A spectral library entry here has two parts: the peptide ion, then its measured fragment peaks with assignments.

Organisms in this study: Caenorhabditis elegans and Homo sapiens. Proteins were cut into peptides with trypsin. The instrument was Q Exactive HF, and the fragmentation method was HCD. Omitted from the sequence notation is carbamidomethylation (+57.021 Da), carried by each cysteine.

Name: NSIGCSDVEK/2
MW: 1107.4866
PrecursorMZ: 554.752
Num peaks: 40
84.081 9 imm(K-NH3)
86.096 33 imm(L/I)
87.055 8 a1+
88.039 7 imm(D)
110.071 5
129.066 6
129.102 11 y1-H2O+
130.086 5 y1-NH3+
133.042 4 imm(C(cam))
141.102 5
147.113 10 y1+
156.076 10
157.060 10
173.128 8 SI-CO internal
174.087 19 a2+
175.118 5
184.071 6 b2-H2O+
201.123 7 SI internal
202.082 20 b2+
216.098 7
225.097 7
244.164 4
258.145 6 y2-H2O+
261.155 9
267.147 5
270.143 4
276.154 4 y2+
279.144 4
288.201 5
297.155 8 b3-H2O+
307.143 5
312.169 4
315.165 6 b3+
340.147 100
375.221 4 y3+
420.120 4 GCSD internal
577.281 5 y5+
737.312 5 y6+
794.334 28 y7+
907.414 6 y8+
Reliability: 0.99

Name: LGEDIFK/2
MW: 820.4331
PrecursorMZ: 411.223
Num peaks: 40
70.065 4
72.081 15
74.060 9
84.044 2 imm(E-H2O)
84.081 10 imm(K-NH3)
86.096 100 imm(L/I)
102.055 2 imm(E)
104.053 2
110.071 2
113.071 16
120.081 15 imm(F)
129.102 12 y1-H2O+
130.086 10 y1-NH3+
143.118 4 a2+
147.113 16 y1+
161.074 8
169.133 4
171.113 5 b2+
201.123 2
206.096 3
219.149 2
233.132 5
233.165 2 IF-CO internal
246.181 3
261.159 3 IF internal
271.144 2
276.170 2 y2-H2O+
294.180 11 y2+
297.157 2
302.097 8 GED internal
303.647 4
304.165 2
317.128 2
317.217 3
387.190 2 a4+
393.251 3
407.267 2 y3+
415.182 2 b4+
506.335 2
708.359 2 y6+
Reliability: 0.98